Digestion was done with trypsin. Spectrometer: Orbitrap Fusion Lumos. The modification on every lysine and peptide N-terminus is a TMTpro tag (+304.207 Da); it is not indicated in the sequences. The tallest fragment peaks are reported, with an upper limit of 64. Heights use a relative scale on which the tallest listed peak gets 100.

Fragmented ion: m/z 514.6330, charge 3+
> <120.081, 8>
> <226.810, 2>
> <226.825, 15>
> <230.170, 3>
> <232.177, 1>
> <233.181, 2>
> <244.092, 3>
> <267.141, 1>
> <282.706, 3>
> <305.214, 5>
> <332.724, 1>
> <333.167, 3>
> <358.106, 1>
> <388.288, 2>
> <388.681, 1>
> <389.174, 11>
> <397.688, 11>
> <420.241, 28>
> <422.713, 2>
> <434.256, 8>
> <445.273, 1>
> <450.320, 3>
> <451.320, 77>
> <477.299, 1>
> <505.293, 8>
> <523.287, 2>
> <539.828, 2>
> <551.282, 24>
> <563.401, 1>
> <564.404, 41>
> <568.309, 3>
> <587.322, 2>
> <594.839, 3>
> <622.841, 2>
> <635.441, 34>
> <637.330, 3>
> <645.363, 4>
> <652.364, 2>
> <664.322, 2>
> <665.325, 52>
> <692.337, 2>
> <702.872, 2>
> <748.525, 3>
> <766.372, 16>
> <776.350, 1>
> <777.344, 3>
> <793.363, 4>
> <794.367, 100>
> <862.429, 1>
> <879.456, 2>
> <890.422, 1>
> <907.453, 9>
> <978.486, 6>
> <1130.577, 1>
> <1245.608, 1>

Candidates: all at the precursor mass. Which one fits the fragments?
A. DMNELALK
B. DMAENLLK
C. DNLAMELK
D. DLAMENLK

Select A (DMNELALK). Matches (b and y ions) = 11 for A, 6 for B, 5 for C and 6 for D.

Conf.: 0.99
Fragment annotation: [(244.09, "int. NE"), (282.71, "y2++"), (305.21, "cleaved tag"), (420.24, "b1+"), (451.32, "y1+"), (523.29, "a2+"), (551.28, "b2+"), (564.40, "y2+"), (635.44, "y3+"), (637.33, "a3+"), (665.33, "b3+"), (748.53, "y4+"), (766.37, "a4+"), (776.35, "b4-H2O+"), (777.34, "b4-NH3+"), (794.37, "b4+"), (879.46, "a5+"), (890.42, "b5-NH3+"), (907.45, "b5+"), (978.49, "b6+")]